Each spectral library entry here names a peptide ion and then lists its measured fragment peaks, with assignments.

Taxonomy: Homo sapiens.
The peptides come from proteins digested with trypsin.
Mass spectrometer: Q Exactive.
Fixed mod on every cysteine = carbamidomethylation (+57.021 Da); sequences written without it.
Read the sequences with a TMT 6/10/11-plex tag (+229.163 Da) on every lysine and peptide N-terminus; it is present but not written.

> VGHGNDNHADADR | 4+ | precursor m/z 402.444
110.071[100] immonium H,
112.087[4] immonium R-NH3,
115.050[2],
115.086[2],
116.070[4],
141.065[3],
158.092[4] y1-NH3,
159.076[3] internal-AD-CO,
167.055[4],
167.092[3] internal-GH-CO,
175.119[27] y1,
187.071[4] internal-AD,
190.061[3],
191.739[2],
195.087[2] internal-GH,
200.006[1],
207.087[2],
221.084[4],
225.043[16],
227.021[2],
230.076[2] internal-ND,
230.170[14] cleaved tag,
235.082[3],
239.095[16],
248.165[20],
262.162[11] b3++,
273.119[5] y2-NH3,
276.676[2],
289.092[2],
290.674[4] b4++,
295.103[4],
299.061[4],
299.187[2],
301.243[8] a1,
326.371[2],
329.238[12] b1,
333.496[2],
339.169[2],
342.656[3] y6++,
344.155[2] y3-NH3,
347.695[6] b5++,
358.266[2] a2,
361.182[15] y3,
363.827[2],
367.069[3],
382.160[2],
385.258[3],
386.259[31] b2,
396.203[3] b6-H2O++,
396.696[2] b6-NH3++,
405.209[15] b6++,
439.720[3],
453.718[3] b7-NH3++,
459.184[3] y4-NH3,
464.150[2],
476.209[14] y4,
493.179[3],
495.326[4] a3,
523.319[3] b3,
547.247[10] y5,
580.340[2] b4,
747.013[2],
803.177[2],
1246.479[2]
ID confidence: high, 99%